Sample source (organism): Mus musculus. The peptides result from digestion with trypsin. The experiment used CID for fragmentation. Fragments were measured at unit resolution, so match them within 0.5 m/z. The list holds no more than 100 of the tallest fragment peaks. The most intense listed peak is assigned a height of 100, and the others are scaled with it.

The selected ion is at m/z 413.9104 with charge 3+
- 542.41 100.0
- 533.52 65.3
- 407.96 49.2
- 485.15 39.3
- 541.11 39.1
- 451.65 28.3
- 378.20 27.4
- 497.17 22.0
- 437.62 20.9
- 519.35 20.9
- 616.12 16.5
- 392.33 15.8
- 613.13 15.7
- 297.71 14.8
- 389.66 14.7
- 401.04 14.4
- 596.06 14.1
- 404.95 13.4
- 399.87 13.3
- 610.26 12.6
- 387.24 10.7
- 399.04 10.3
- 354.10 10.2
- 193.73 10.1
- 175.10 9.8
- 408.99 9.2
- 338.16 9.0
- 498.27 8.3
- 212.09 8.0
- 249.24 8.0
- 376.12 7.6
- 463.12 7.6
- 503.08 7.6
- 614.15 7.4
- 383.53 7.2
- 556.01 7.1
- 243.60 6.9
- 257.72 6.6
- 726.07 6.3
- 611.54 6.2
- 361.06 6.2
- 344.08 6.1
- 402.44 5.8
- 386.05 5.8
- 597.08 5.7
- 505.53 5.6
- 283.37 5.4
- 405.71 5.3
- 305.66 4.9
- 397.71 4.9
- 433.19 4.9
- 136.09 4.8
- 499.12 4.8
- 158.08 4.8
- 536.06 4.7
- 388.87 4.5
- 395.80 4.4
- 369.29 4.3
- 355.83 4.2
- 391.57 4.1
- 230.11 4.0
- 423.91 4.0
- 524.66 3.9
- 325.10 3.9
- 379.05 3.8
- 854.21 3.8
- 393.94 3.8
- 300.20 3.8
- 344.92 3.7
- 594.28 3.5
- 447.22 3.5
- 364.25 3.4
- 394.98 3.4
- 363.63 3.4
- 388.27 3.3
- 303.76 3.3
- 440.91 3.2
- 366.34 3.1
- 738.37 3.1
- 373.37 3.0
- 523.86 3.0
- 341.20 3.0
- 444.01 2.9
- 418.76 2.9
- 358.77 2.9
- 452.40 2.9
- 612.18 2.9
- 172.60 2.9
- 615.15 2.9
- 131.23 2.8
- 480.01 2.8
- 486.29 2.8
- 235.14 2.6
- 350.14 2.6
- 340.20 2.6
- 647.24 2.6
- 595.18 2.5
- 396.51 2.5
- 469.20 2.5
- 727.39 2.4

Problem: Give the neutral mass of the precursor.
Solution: Applying (m/z − 1.00728) × 3 yields 1238.709 Da.

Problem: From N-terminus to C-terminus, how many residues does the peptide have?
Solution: Residues: 7.

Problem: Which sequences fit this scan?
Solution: [TMT6plex]-RQLQFYR
Conf.: 0.99

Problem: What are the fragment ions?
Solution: y1 (175.10), y2 (338.16), y3 (485.15), y4 (613.13), b1++ (193.73), b4++ (378.20), b5++ (451.65), b6++ (533.52), b2-NH3 (497.17), b3-NH3 (610.26), precursor-H2O+++ (407.96), immonium Y (136.09), b2-NH3 M+1 (498.27), y4 M+1 (614.15)